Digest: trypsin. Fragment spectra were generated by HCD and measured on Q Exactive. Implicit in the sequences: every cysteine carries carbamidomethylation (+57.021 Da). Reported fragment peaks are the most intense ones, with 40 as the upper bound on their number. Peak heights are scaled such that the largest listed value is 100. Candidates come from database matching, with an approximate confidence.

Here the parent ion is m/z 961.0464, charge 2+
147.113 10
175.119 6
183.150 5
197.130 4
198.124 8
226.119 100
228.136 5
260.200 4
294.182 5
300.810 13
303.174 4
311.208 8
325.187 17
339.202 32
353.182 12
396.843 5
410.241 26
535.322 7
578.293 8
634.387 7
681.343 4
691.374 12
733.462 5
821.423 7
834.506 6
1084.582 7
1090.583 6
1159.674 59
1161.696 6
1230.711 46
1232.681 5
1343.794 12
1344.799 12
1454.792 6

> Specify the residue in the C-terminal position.
Lysine, K.

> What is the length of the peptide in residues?
Residue count: 18.

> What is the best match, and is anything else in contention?
1. (pyro)-QAGLPQIAPDLTVVQFIK	99%

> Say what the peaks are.
y10 (1159.67) | y11 (1230.71) | internal-LPQ (339.20) | internal-PQIA (410.24) | a4 (325.19) | b7 (691.37) | b4 (353.18) | y12 isotope (1344.80) | y12 (1343.79) | y1 (147.11) | b6 (578.29) | y5 (634.39) | y4 (535.32) | y7 (834.51) | y6 (733.46) | y2 (260.20)

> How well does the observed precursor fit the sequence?
The calculated m/z equals 961.0433; accordingly, the error equals +3.2 ppm.

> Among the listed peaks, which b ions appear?
b4, b6 and b7.

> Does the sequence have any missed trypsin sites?
None.

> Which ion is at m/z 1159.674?
The peak at m/z 1159.674 comes from y10, that is, the last 10 residues (PDLTVVQFIK), charge 1+.